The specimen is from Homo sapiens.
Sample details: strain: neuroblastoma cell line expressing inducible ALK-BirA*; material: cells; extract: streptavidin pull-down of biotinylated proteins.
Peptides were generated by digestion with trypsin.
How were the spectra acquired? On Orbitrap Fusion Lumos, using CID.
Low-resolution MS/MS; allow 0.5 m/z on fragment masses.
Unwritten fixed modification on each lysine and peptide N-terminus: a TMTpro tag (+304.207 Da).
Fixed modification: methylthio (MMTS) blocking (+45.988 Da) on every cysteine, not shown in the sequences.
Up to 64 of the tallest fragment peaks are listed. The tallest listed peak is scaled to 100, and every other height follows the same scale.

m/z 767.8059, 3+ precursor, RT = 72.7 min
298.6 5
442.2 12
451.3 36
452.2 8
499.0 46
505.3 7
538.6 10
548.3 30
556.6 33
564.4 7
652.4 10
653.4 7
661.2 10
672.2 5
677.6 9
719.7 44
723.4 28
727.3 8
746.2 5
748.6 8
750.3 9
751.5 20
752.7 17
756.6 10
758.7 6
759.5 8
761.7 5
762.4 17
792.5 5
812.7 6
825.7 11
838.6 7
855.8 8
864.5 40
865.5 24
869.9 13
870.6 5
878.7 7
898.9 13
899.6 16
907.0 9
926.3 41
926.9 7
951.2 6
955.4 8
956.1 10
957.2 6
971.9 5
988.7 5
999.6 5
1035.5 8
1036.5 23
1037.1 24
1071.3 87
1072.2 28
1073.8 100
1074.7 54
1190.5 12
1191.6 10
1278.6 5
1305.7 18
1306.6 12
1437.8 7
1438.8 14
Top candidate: SIFVLPNDDLKK
Confidence: high
Modified residues: only the fixed ones; Calculated mass: 2300.3926 Da; Bond coverage: 9 of 11; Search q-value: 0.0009; Species: Homo sapiens; Stretches of unproven order: P6-N7, L10-K11
Peaks accounted for: 451.3 is y1, 452.2 is y1 13C, 499.0 is y3^2, 505.3 is b2, 538.6 is b7^2, 556.6 is y4^2, 652.4 is b3, 719.7 is y7^2, 723.4 is a4, 751.5 is b4, 825.7 is y9^2, 864.5 is b5, 898.9 is y10^2, 926.3 is b11^2, 956.1 is y11^2, 1190.5 is b8, 1191.6 is b8 13C, 1305.7 is b9, 1306.6 is b9 13C, 1437.8 is y7